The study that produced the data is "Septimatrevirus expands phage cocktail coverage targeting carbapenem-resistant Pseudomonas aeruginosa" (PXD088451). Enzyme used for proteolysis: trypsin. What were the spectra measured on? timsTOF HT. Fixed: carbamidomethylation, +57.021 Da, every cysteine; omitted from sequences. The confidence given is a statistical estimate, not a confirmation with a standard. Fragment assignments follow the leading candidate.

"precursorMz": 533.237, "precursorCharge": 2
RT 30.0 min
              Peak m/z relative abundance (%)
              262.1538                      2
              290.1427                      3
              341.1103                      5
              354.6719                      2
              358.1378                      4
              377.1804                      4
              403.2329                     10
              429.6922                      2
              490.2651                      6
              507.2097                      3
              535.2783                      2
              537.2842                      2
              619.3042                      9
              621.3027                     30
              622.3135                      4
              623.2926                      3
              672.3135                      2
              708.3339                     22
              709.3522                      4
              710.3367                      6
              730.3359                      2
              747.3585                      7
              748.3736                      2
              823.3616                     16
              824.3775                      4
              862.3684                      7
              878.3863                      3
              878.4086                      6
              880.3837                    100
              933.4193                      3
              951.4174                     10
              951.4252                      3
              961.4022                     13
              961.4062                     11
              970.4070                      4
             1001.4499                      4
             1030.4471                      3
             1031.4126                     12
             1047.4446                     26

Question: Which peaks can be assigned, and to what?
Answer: 290.1427 -> y2+ | 341.1103 -> b4-NH3+ | 354.6719 -> y6++ | 358.1378 -> b4+ | 403.2329 -> y3+ | 621.3027 -> y5+ | 708.3339 -> y6+ | 823.3616 -> y7+ | 862.3684 -> y8-H2O+ | 880.3837 -> y8+ | 933.4193 -> y9-H2O+ | 951.4174 -> y9+

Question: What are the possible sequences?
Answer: NAGDSSMIDR, probability 0.99